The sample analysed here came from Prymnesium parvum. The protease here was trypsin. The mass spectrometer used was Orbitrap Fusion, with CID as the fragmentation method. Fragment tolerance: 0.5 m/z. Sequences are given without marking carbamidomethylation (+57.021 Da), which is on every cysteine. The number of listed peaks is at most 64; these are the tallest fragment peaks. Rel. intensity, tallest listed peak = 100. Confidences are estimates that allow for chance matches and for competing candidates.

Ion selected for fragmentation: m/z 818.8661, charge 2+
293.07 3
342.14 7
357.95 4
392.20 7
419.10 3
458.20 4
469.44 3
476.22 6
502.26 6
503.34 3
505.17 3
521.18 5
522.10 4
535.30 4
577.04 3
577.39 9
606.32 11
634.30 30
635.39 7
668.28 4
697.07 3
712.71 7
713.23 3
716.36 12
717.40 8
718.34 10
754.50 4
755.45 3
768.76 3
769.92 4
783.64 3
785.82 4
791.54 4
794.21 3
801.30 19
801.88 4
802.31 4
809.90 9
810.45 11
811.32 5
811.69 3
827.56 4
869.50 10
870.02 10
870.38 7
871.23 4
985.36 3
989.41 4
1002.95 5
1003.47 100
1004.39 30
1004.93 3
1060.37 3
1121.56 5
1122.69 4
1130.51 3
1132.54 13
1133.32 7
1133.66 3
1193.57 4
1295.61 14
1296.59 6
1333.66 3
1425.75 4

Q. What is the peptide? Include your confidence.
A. VLEYEPEEATGDER - secure

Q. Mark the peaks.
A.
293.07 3 unassigned
342.14 7 b3
357.95 4 unassigned
392.20 7 unassigned
419.10 3 y3
458.20 4 y4-18
469.44 3 unassigned
476.22 6 y4
502.26 6 y9^2
503.34 3 unassigned
505.17 3 b4
521.18 5 unassigned
522.10 4 unassigned
535.30 4 unassigned
577.04 3 unassigned
577.39 9 y5
606.32 11 a5
634.30 30 b5
635.39 7 b5 iso1
668.28 4 unassigned
697.07 3 unassigned
712.71 7 unassigned
713.23 3 unassigned
716.36 12 unassigned
717.40 8 unassigned
718.34 10 unassigned
754.50 4 unassigned
755.45 3 unassigned
768.76 3 unassigned
769.92 4 unassigned
783.64 3 unassigned
785.82 4 unassigned
791.54 4 unassigned
794.21 3 unassigned
801.30 19 unassigned
801.88 4 unassigned
802.31 4 unassigned
809.90 9 parent-18^2
810.45 11 unassigned
811.32 5 unassigned
811.69 3 unassigned
827.56 4 unassigned
869.50 10 unassigned
870.02 10 unassigned
870.38 7 unassigned
871.23 4 unassigned
985.36 3 y9-18
989.41 4 b8
1002.95 5 unassigned
1003.47 100 y9
1004.39 30 y9 iso1
1004.93 3 unassigned
1060.37 3 b9
1121.56 5 unassigned
1122.69 4 unassigned
1130.51 3 unassigned
1132.54 13 y10
1133.32 7 unassigned
1133.66 3 unassigned
1193.57 4 unassigned
1295.61 14 y11
1296.59 6 y11 iso1
1333.66 3 b12
1425.75 4 unassigned